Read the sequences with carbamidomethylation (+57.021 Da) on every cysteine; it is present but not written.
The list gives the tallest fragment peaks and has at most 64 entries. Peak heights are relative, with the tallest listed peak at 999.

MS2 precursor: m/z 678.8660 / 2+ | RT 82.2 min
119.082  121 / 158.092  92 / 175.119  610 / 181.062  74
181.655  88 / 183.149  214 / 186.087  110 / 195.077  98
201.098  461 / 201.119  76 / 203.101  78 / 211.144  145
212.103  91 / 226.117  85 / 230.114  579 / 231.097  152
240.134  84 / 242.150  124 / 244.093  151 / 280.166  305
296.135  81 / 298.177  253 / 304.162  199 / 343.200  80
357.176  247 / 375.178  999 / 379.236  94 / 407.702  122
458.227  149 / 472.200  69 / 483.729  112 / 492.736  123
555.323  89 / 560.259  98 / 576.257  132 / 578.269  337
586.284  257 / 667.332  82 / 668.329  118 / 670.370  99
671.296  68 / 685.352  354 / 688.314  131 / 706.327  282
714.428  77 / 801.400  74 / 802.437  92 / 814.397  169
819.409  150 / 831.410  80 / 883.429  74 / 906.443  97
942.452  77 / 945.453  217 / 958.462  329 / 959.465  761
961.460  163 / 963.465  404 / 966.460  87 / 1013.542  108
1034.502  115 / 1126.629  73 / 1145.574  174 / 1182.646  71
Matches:
1. TELNNALQNLAR, possible
Peak assignments:
119.082  121 ? / 158.092  92 y1-NH3 / 175.119  610 y1 / 181.062  74 ?
181.655  88 ? / 183.149  214 ? / 186.087  110 ? / 195.077  98 ?
201.098  461 ? / 201.119  76 ? / 203.101  78 a2 / 211.144  145 ?
212.103  91 ? / 226.117  85 ? / 230.114  579 ? / 231.097  152 b2
240.134  84 ? / 242.150  124 ? / 244.093  151 ? / 280.166  305 ?
296.135  81 ? / 298.177  253 ? / 304.162  199 ? / 343.200  80 ?
357.176  247 ? / 375.178  999 ? / 379.236  94 ? / 407.702  122 ?
458.227  149 b4 / 472.200  69 ? / 483.729  112 ? / 492.736  123 ?
555.323  89 ? / 560.259  98 ? / 576.257  132 ? / 578.269  337 ?
586.284  257 ? / 667.332  82 ? / 668.329  118 ? / 670.370  99 ?
671.296  68 ? / 685.352  354 ? / 688.314  131 ? / 706.327  282 ?
714.428  77 y6 / 801.400  74 ? / 802.437  92 ? / 814.397  169 ?
819.409  150 ? / 831.410  80 ? / 883.429  74 ? / 906.443  97 ?
942.452  77 ? / 945.453  217 ? / 958.462  329 ? / 959.465  761 ?
961.460  163 ? / 963.465  404 ? / 966.460  87 ? / 1013.542  108 y9
1034.502  115 ? / 1126.629  73 y10 / 1145.574  174 ? / 1182.646  71 ?

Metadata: The sample was sourced from Mycobacterium tuberculosis H37Rv. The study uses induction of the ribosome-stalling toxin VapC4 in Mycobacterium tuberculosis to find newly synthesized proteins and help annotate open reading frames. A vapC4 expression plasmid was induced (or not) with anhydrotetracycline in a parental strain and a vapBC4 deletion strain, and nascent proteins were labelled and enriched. Protease for the digest: trypsin. Instrument for these spectra: Orbitrap Eclipse.